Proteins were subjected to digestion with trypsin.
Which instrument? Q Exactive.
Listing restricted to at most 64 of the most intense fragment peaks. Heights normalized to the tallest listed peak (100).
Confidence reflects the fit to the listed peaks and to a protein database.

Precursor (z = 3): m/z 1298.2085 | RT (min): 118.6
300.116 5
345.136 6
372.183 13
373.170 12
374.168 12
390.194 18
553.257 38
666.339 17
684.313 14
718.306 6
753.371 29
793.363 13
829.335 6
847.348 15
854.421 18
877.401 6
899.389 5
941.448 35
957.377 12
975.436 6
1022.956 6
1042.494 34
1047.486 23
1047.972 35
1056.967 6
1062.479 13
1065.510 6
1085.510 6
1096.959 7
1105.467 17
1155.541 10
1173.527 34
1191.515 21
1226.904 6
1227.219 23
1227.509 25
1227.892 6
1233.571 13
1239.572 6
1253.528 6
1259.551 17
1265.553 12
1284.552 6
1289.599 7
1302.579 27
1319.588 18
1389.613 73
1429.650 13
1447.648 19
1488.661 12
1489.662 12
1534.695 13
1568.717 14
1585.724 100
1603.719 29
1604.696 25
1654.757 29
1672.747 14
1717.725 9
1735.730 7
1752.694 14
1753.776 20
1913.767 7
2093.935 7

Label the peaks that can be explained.
390.194 = y3 +QDK, 553.257 = y4 +Y, 666.339 = y5 +L, 753.371 = y6 +S, 854.421 = y7 +T, 941.448 = y8 +S, 1042.494 = y9 +T, 1173.527 = y10 +M, 1302.579 = y11 +E, 1389.613 = y12 +S, 1488.661 = y13 +V, 1585.724 = y14 +P, 793.363 = y14^2, 1752.694 = y15 +S(+79.97), 345.136 = b4, 718.306 = b7 +PFE, 847.348 = b8 +E, 975.436 = b9 +K, 1062.479 = b10 +S, 1191.515 = b11 +E, 1319.588 = b12 +K, 1447.648 = b13 +Q, 1534.695 = b14 +S, 1913.767 = b17 +S(+79.97)PD, 957.377 = b17^2, 372.183 = y3-18, 373.170 = y3-17, 1155.541 = y10-18, 1284.552 = y11-18, 1568.717 = y14-17, 1654.757 = y15-98, 1735.730 = y15-17, 877.401 = y16-98^2, 2093.935 = y19-98, 1047.486 = y19-98^2, 1717.725 = y29-17^2, 829.335 = b8-18, 1429.650 = b13-18, 1603.719 = b15-98, 1105.467 = b20-98^2, 1265.553 = prec-98^3, 374.168 = internal-PFE, 1489.662 = y13 isotope

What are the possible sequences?
GAESPFEEKSEKQSS(+79.97)PDQVS(+79.97)PVSEMTSTSLYQDK (0.85); none of these (0.15)

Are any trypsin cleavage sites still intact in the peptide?
2, C-terminal to K9 and K12.

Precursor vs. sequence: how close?
Theory gives m/z 1298.2180; the error is then -7.3 ppm.

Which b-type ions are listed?
b4, b7, b8, b9, b10, b11, b12, b13, b14 and b17.